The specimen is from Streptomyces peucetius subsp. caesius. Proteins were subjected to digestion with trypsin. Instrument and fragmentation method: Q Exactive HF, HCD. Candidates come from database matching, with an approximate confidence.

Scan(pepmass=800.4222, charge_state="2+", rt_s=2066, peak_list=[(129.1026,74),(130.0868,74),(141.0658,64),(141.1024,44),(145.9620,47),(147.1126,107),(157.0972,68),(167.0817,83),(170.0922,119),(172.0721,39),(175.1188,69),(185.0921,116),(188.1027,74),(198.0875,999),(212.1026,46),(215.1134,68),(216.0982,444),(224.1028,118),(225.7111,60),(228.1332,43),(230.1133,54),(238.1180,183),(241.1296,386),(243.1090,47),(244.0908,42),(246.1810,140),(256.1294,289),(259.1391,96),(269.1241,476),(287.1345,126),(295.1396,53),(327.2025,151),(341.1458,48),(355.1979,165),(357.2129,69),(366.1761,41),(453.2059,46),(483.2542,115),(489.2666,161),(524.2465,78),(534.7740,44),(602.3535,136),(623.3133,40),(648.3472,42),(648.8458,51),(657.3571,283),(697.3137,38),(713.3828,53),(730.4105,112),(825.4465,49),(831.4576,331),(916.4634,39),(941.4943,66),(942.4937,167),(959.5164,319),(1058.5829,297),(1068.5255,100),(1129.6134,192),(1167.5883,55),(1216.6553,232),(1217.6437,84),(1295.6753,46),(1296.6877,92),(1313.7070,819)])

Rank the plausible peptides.
GGTAPSAVQTQLNEVK
Confidence in the match: 99%

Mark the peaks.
[(147.1126, "y1"), (246.1810, "y2"), (489.2666, "y4"), (602.3535, "y5"), (730.4105, "y6"), (831.4576, "y7"), (959.5164, "y8"), (1058.5829, "y9"), (1129.6134, "y10"), (1216.6553, "y11"), (1313.7070, "y12"), (657.3571, "y12^2+"), (216.0982, "b3"), (287.1345, "b4"), (129.1026, "y1-H2O"), (130.0868, "y1-NH3"), (357.2129, "y3-H2O"), (713.3828, "y6-NH3"), (942.4937, "y8-NH3"), (1296.6877, "y12-NH3"), (648.3472, "y12-H2O^2+"), (648.8458, "y12-NH3^2+"), (198.0875, "b3-H2O"), (269.1241, "b4-H2O"), (366.1761, "b5-H2O"), (453.2059, "b6-H2O"), (524.2465, "b7-H2O"), (623.3133, "b8-H2O"), (188.1027, "a3"), (259.1391, "a4"), (157.0972, "PS-CO internal"), (167.0817, "PS-H2O internal"), (185.0921, "PS internal"), (212.1026, "QT-H2O internal"), (228.1332, "VQ internal"), (230.1133, "QT internal"), (238.1180, "APS-H2O internal"), (244.0908, "NE internal"), (256.1294, "APS internal"), (355.1979, "PSAV internal"), (483.2542, "PSAVQ internal")]

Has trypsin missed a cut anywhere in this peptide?
It has none.